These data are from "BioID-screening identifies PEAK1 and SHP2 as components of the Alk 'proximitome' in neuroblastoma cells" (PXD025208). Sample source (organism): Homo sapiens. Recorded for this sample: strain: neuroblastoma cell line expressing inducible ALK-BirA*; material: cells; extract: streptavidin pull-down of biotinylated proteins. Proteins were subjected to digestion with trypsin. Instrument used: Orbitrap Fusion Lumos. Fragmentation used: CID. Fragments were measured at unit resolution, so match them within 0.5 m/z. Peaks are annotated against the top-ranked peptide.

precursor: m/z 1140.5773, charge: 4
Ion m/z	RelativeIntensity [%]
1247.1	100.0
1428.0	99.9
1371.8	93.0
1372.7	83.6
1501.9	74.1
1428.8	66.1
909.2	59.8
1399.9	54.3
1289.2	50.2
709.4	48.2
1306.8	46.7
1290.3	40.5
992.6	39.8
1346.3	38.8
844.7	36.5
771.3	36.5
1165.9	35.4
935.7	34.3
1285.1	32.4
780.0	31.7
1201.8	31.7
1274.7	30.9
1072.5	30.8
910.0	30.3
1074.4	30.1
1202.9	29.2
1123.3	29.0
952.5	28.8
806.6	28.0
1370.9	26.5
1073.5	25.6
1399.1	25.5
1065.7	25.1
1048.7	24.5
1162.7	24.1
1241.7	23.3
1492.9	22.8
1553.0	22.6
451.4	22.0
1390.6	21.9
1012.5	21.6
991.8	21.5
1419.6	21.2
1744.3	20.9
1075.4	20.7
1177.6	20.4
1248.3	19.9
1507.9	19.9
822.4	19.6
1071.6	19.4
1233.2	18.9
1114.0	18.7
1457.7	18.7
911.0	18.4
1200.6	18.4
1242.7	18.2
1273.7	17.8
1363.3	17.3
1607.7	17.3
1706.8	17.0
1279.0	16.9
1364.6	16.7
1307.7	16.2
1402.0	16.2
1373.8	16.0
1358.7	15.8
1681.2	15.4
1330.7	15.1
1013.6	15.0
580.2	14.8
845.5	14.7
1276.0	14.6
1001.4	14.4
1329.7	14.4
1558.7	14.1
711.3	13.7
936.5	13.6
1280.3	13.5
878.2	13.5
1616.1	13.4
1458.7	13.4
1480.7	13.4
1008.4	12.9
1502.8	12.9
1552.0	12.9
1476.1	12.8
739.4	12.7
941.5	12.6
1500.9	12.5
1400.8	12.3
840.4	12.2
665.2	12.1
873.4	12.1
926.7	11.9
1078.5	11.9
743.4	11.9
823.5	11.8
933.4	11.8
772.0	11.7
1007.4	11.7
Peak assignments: 451.4 = y1; 580.2 = y2; 709.4 = y3; 1065.7 = y6; 806.6 = y8++; 935.7 = y10++; 1241.7 = y15++; 1370.9 = y17++; 1428.0 = y19++; 952.5 = y19+++; 1001.4 = y20+++; 1552.0 = y21++; 1616.1 = y22++; 1744.3 = y24++; 1274.7 = y27+++; 739.4 = b4; 840.4 = b5; 941.5 = b6; 1072.5 = b7; 1200.6 = b8; 1329.7 = b9; 1457.7 = b10; 1558.7 = b11; 1289.2 = b20++; 1280.3 = b20-H2O++; 822.4 = y4 or b5-H2O; 1073.5 = b7 iso1; 1458.7 = b10 iso1
Peptide matches:
1) (tmtpro)-SLSFTTMQEQTFGGEEEEQIIEENK(tmtpro)NEIEEK(tmtpro) [confident, 99%]
Elemental formula: C178[13C]21H315N41[15N]6O71S | Monoisotopic mass: 4558.2730 Da | Precursor mass error: +1.5 ppm | Cleavages seen: 18 of 30 | Organism: Homo sapiens | Observed mass: 4558.280 Da | Residues whose order the peaks leave open: S1-F4, E17-I20, N24-K25, N26-I28